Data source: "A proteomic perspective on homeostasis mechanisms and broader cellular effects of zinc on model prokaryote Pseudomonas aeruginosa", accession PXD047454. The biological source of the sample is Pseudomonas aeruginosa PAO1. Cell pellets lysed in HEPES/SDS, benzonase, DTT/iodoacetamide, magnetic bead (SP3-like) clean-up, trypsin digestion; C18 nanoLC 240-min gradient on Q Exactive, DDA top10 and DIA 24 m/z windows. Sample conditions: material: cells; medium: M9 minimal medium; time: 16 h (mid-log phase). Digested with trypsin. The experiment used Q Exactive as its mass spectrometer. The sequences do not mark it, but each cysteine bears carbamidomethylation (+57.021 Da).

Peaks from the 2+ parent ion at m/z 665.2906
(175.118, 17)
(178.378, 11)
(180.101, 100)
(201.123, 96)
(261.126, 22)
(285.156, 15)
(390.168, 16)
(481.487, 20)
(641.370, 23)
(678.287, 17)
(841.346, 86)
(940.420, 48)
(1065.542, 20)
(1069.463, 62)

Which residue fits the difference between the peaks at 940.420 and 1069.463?
The gap amounts to 129.043; the matching residue is glutamate (E) at residue mass 129.043.

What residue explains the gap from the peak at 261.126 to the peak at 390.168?
It works out to 129.042, which fits glutamate (E) (residue mass 129.043).

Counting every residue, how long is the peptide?
11 residues in total.

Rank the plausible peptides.
LM[Oxidation]EVYAEMGDR
Est. probability: 90%
Lower-ranked matches: none found

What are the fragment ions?
mz,ion
841.346,y7
1069.463,y9
940.420,y8
261.126,b2
678.287,y6
175.118,y1
390.168,b3

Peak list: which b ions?
b2 and b3.

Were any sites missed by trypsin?
Count: 0.

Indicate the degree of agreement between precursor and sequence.
The m/z calculates to 665.2943, so the error is -5.6 ppm.